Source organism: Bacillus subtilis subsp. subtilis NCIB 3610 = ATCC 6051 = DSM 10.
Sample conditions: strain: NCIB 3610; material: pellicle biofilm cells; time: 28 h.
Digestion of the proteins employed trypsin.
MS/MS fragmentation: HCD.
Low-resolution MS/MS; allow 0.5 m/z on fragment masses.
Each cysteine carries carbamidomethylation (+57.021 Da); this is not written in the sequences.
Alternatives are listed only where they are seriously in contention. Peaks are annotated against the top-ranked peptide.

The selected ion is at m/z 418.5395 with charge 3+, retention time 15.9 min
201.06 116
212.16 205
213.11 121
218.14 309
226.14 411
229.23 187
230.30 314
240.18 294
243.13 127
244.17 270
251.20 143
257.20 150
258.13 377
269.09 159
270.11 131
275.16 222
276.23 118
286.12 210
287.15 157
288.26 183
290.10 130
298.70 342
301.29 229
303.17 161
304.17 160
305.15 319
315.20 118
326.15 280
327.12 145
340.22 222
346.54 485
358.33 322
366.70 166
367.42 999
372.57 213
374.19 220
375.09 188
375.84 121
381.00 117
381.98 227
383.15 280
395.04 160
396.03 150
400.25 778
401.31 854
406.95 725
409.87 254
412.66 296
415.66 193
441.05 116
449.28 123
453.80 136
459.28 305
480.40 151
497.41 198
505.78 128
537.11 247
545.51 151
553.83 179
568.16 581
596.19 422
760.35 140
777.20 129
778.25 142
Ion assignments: 226.14 = b2-18 | 230.30 = y4(2+) | 244.17 = b2 | 257.20 = y2-18 | 275.16 = y2 | 298.70 = y5(2+) | 346.54 = y3 | 358.33 = b3 | 367.42 = y6(2+) | 459.28 = y4 | 505.78 = y8(2+) | 596.19 = y5
Shortlist:
#1 ENNYHHLAQK (confidence 99%)
Precursor error: +1.4 ppm
Matched intensity: 27%
Bonds covered: 7 of 9
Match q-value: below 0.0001
Residues whose order the peaks leave open: E1-N2, Q9-K10